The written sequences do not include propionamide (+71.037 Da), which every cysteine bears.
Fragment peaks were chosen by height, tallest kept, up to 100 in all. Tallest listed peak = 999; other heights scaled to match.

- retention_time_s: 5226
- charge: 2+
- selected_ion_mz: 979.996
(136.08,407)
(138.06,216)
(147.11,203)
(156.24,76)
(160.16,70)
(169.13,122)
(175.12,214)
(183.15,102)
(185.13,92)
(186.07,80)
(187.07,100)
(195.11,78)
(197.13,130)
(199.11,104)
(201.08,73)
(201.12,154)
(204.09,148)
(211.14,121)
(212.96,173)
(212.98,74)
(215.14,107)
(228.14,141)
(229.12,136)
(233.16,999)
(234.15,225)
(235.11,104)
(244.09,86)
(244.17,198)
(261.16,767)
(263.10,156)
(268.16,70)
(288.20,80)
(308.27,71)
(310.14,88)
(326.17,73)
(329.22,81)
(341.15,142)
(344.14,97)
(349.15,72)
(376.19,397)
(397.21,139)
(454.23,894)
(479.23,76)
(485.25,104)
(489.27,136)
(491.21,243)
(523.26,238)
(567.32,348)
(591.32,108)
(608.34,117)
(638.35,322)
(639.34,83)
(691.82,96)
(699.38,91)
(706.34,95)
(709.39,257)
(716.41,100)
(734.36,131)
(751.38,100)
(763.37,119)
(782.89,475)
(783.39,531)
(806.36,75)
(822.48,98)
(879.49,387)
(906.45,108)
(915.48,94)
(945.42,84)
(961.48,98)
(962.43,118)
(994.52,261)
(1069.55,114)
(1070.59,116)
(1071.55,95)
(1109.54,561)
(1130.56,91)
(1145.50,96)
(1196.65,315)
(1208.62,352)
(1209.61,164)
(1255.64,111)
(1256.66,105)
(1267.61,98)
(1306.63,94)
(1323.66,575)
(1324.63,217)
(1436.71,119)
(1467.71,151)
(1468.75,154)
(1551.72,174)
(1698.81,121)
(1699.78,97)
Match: FLFDLDVDDGLAAIGYSK
Posterior probability: 98%
Next best: none
Theoretical neutral mass: 1957.9673 Da
Bonds covered: 16 of 17
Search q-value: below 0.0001
Neutral mass: 1957.977 Da
Annotation: 136.08 imm(Y), 147.11 y1, 185.13 int LA, 201.12 int DL-CO, 229.12 int DL, 233.16 a2, 234.15 y2, 235.11 int FD-CO, 261.16 b2, 263.10 int FD, 344.14 int DLD, 376.19 int LFD, 397.21 y3, 454.23 y4, 489.27 int LFDL, 491.21 int FDLD, 523.26 b4, 567.32 y5, 638.35 y6, 709.39 y7, 751.38 b6, 822.48 y8, 879.49 y9, 906.45 y17++, 994.52 y10, 1109.54 y11, 1208.62 y12, 1306.63 y13-NH3, 1323.66 y13, 1436.71 y14, 1698.81 y16

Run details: Taxon: Bos taurus. Sample conditions: strain: German Holstein; material: kidney cortex and medulla; medium: total mixed ration, 15% crude protein. Digestion enzyme: trypsin. Analysis was carried out on Q Exactive HF.